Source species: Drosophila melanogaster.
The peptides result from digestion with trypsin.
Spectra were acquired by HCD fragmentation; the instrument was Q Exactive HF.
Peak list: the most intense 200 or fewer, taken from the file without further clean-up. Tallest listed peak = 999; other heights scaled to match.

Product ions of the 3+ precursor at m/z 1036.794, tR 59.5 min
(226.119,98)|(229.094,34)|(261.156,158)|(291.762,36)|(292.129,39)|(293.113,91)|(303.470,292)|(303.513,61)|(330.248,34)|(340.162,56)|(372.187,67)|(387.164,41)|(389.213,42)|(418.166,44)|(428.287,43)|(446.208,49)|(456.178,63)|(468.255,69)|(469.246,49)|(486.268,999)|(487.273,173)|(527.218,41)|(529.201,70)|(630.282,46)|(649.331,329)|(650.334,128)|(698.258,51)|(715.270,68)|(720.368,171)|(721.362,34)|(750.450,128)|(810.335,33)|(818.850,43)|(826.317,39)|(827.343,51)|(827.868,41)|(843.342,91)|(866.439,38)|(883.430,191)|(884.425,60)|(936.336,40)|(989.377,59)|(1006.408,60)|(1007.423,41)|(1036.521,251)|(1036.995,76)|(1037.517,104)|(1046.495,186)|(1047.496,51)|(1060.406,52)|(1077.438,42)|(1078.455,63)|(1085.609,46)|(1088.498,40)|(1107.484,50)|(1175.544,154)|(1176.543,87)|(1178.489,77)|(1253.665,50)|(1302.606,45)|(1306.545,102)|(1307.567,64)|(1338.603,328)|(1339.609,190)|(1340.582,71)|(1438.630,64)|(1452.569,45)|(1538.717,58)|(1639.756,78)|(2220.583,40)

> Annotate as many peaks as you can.
261.156 = y2, 389.213 = y3, 486.268 = y4, 649.331 = y5, 720.368 = y6, 883.430 = y7, 1046.495 = y8, 1175.544 = y9, 1338.603 = y10, 1538.717 = y12, 1639.756 = y13, 229.094 = b2, 529.201 = b5, 843.342 = b7, 1006.408 = b8, 1077.438 = b9, 1178.489 = b10, 1306.545 = b12, 372.187 = y3-NH3, 468.255 = y4-H2O, 698.258 = b6-NH3, 826.317 = b7-NH3, 989.377 = b8-NH3, 1060.406 = b9-NH3, 226.119 = int PQ, 292.129 = int QY, 293.113 = int YE, 340.162 = int PQN, 456.178 = int YEY, 527.218 = int EYYA, 487.273 = y4 M+1, 650.334 = y5 M+1, 1047.496 = y8 M+1, 1176.543 = y9 M+1, 1339.609 = y10 M+1

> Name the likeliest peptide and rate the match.
NNDGQWQYATAGYTTVYEYYAYPQNK (99%)

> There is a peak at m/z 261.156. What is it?
Assignment for m/z 261.156: y2, i.e. the last 2 residues (NK), charge 1+.

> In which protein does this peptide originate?
Histone acetyltransferase type B catalytic subunit (Q4QQC4), residues 196 to 221; the same sequence is also encoded elsewhere (other genes: 1).

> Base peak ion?
The ion y4 accounts for m/z 486.268: the last 4 residues (PQNK), charge 1+.